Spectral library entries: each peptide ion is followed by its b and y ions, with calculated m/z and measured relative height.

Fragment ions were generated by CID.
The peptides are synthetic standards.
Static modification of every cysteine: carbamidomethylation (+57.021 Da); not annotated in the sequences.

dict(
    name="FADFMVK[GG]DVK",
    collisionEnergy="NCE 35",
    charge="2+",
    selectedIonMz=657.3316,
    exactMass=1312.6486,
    ions={219.113: (11, "b2"), 246.181: (34, "y2"), 334.140: (46, "b3"), 361.208: (32, "y3"), 417.231: (4, "y6++"), 477.231: (2, "b7++"), 481.208: (13, "b4"), 490.765: (10, "y7++"), 534.745: (5, "b8++"), 548.279: (62, "y8++"), 584.279: (28, "b9++"), 603.346: (100, "y4"), 612.249: (39, "b5"), 702.414: (94, "y5"), 711.317: (39, "b6"), 833.455: (93, "y6"), 953.455: (32, "b7"), 980.523: (50, "y7"), 1068.482: (49, "b8"), 1095.550: (53, "y8"), 1166.587: (9, "y9"), 1167.550: (47, "b9")}
)

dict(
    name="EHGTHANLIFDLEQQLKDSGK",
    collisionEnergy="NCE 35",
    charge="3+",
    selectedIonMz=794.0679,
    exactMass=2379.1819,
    ions={267.109: (4, "b2"), 291.166: (13, "y3"), 324.130: (2, "b3"), 374.162: (4, "b7++"), 388.219: (4, "y7++"), 406.193: (11, "y4"), 425.178: (2, "b4"), 430.704: (4, "b8++"), 452.248: (9, "y8++"), 487.246: (4, "b9++"), 516.770: (11, "y9++"), 534.288: (18, "y5"), 560.780: (4, "b10++"), 562.237: (4, "b5"), 573.312: (22, "y10++"), 618.294: (7, "b11++"), 630.825: (9, "y11++"), 633.274: (7, "b6"), 647.372: (16, "y6"), 674.836: (9, "b12++"), 704.359: (29, "y12++"), 739.357: (16, "b13++"), 747.317: (18, "b7"), 760.901: (31, "y13++"), 775.431: (53, "y7"), 803.386: (7, "b14++"), 817.443: (11, "y14++"), 860.401: (20, "b8"), 867.416: (9, "b15++"), 874.465: (24, "y15++"), 903.489: (18, "y8"), 909.983: (49, "y16++"), 923.958: (13, "b16++"), 973.485: (7, "b9"), 978.513: (49, "y17++"), 988.005: (13, "b17++"), 1029.037: (18, "y18++"), 1032.532: (16, "y9"), 1045.519: (24, "b18++"), 1057.547: (100, "y19++"), 1089.035: (4, "b19++"), 1117.545: (13, "b20++"), 1126.077: (9, "y20++"), 1145.616: (7, "y10"), 1235.580: (4, "b11"), 1260.643: (7, "y11"), 1407.711: (7, "y12"), 1477.707: (2, "b13")}
)

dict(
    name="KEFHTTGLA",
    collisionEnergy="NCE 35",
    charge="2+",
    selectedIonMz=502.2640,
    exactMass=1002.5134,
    ions={203.139: (3, "y2"), 260.160: (2, "y3"), 271.640: (2, "b4++"), 361.208: (3, "y4"), 372.687: (4, "b6++"), 401.198: (7, "b7++"), 405.213: (4, "b3"), 438.217: (1, "y8++"), 457.740: (100, "b8++"), 462.256: (7, "y5"), 542.272: (10, "b4"), 599.315: (5, "y6"), 643.320: (4, "b5"), 744.367: (4, "b6"), 746.383: (5, "y7"), 801.389: (5, "b7"), 875.426: (8, "y8"), 914.473: (2, "b8")}
)

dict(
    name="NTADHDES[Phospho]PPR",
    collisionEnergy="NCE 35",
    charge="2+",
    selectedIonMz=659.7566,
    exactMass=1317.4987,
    ions={216.098: (2, "b2"), 272.172: (4, "y2"), 287.135: (1, "b3"), 333.136: (2, "y5++"), 369.224: (92, "y3"), 402.162: (4, "b4"), 459.179: (4, "y7++"), 516.693: (5, "y8++"), 536.223: (6, "y4"), 539.221: (5, "b5"), 552.211: (17, "y9++"), 572.701: (3, "b10++"), 602.735: (100, "y10++"), 654.248: (3, "b6"), 780.292: (7, "y6"), 783.290: (8, "b7"), 917.351: (8, "y7"), 950.289: (4, "b8"), 1032.378: (8, "y8"), 1047.342: (2, "b9"), 1103.415: (2, "y9")}
)

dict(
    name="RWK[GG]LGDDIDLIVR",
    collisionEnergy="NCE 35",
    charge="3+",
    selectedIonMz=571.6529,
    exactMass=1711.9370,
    ions={175.119: (4, "y1"), 274.187: (10, "y2"), 293.166: (2, "b3++"), 308.195: (2, "y5++"), 343.188: (14, "b2"), 349.708: (5, "b4++"), 364.737: (3, "y6++"), 378.219: (4, "b5++"), 387.271: (24, "y3"), 422.250: (3, "y7++"), 435.733: (14, "b6++"), 479.764: (13, "y8++"), 493.246: (25, "b7++"), 500.355: (35, "y4"), 508.275: (10, "y9++"), 549.788: (51, "b8++"), 564.817: (6, "y10++"), 585.326: (16, "b3"), 607.302: (29, "b9++"), 615.382: (100, "y5"), 663.844: (17, "b10++"), 685.886: (8, "y11++"), 698.410: (17, "b4"), 720.386: (13, "b11++"), 728.466: (25, "y6"), 755.431: (7, "b5"), 769.920: (9, "b12++"), 778.925: (5, "y12++"), 843.493: (13, "y7"), 870.458: (5, "b6"), 958.520: (5, "y8"), 985.485: (6, "b7"), 1015.542: (8, "y9")}
)